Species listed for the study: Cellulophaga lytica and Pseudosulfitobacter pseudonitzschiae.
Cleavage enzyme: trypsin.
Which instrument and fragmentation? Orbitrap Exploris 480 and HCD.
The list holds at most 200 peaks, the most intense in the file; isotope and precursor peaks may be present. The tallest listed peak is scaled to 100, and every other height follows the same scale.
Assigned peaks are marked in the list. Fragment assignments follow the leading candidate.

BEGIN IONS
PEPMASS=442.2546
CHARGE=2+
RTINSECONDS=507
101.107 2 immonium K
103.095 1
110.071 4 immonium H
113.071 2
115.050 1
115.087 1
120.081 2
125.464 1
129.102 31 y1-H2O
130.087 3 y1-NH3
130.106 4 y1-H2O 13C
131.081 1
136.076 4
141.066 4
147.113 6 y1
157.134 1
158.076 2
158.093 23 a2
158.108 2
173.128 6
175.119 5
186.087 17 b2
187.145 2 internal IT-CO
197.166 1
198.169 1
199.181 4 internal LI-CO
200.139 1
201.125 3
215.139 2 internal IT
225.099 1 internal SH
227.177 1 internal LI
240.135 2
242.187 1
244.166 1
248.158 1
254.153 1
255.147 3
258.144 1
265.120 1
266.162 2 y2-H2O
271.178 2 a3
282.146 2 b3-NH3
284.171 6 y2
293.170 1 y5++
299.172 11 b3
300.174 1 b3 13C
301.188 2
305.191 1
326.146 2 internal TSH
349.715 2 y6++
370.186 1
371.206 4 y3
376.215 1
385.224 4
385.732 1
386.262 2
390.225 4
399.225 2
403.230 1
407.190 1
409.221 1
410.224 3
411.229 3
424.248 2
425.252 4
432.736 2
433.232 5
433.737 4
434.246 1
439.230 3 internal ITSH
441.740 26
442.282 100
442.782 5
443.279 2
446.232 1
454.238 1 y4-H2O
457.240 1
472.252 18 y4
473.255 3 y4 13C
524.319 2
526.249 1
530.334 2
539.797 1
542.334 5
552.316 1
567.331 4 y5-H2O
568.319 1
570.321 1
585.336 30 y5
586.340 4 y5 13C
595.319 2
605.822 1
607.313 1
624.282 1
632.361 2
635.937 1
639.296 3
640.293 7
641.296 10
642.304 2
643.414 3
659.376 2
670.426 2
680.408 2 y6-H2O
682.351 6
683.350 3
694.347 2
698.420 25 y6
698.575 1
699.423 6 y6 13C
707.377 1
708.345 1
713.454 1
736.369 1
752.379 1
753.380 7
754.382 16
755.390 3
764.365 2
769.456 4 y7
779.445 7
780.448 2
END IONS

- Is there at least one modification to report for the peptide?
  No, none to report.

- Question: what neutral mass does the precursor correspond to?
  882.495 Da, i.e. (m/z − 1.00728) × 2.

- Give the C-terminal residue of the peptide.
  It is lysine (K).

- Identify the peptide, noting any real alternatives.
  NALITSHK [99%]

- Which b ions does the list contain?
  b2 and b3.

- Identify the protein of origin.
  DNA helicase RecQ (Celly_0030, F0RFC3, Cellulophaga lytica), residues 447 to 454.

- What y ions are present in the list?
  y1, y2, y3, y4, y5, y6 and y7.